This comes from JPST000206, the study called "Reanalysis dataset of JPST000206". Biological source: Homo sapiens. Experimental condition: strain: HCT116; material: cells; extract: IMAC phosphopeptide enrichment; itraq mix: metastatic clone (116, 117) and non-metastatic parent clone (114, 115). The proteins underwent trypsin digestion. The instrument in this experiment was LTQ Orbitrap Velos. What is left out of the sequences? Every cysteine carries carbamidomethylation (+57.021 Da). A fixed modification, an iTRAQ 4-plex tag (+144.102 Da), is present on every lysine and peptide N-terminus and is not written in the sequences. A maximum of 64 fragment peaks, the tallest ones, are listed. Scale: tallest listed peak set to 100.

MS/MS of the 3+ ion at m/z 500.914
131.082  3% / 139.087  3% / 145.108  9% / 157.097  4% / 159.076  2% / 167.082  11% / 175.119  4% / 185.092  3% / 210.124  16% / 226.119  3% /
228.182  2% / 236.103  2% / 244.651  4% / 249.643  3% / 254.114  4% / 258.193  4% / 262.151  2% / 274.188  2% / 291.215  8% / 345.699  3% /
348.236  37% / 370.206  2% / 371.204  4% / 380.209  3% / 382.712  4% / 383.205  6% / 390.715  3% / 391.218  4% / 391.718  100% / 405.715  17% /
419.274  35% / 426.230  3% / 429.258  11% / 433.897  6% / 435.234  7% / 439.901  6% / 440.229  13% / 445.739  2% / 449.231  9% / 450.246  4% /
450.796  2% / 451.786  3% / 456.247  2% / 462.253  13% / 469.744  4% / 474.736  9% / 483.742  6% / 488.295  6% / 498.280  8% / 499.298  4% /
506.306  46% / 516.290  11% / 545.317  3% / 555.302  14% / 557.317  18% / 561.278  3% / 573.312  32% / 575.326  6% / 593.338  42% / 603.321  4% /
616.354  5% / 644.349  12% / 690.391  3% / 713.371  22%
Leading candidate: LGNSGAS[Phospho]PSSAGK
Reliability: 0.99
Alternative assignments: n/a
Modified residues: phosphorylation on S7
Backbone bonds with an ion: 11 of 12
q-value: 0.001
Neutral mass: 1499.720 Da
Residues whose order the peaks leave open: G2-N3
Labelled peaks: y4 = 506.306 | y5 = 593.338 | y2 = 348.236 | y3 = 419.274 | b5 = 573.312 | b7-H3PO4 = 713.371 | b5-H2O = 555.302 | b6 = 644.349 | b3 = 429.258 | b4 = 516.290 | internal PS-H2O = 167.082 | whole tag = 145.108 | b4-H2O = 498.280 | y1 = 291.215 | y5-H2O = 575.326 | y4-H2O = 488.295 | a6 = 616.354 | internal PS-CO = 157.097 | y4-H2O++ = 244.651 | b1 = 258.193 | internal PS = 185.092 | y7-H3PO4++ = 380.209 | y6 = 690.391 | internal SA-CO = 131.082 | a5 = 545.317 | y6++ = 345.699 | y1-NH3 = 274.188 | internal SA = 159.076